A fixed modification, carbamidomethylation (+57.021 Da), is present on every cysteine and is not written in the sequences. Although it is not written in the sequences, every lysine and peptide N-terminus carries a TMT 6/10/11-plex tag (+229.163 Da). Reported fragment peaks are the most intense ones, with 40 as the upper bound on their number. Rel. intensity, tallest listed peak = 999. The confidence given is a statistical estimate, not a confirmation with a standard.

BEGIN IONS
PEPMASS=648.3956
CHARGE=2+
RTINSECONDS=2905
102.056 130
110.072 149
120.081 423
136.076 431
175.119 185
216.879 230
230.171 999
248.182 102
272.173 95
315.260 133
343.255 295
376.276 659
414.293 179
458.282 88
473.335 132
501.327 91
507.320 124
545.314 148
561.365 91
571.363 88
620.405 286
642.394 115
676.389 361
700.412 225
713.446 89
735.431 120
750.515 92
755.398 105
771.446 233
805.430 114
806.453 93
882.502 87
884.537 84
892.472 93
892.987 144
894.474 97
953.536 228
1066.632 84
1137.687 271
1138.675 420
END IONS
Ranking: {"LAFDIMK": "99%"}
Mods: only the fixed ones; Theoretical neutral mass: 1294.7725 Da; Precursor mass error: +3.2 ppm; From protein: Histone-lysine N-methyltransferase SMYD3 (Smyd3, Q4V8B9); Species: Rattus norvegicus
Marked peaks: 120.08 -> imm. F | 230.17 -> tag ion | 315.26 -> a1 | 343.26 -> b1 | 376.28 -> y1 | 414.29 -> b2 | 507.32 -> y2 | 561.37 -> b3 | 620.41 -> y3 | 676.39 -> b4 | 735.43 -> y4 | 882.50 -> y5 | 953.54 -> y6

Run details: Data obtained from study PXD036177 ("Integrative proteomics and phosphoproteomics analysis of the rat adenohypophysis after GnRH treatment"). Biological source: Rattus norvegicus. The sample: material: adenohypophysis; multiplexed conditions: negative control and GnRH (gonadorelin) treated. Proteolysis: trypsin. The fragmentation method was HCD, and the measurements were made on Q Exactive HF.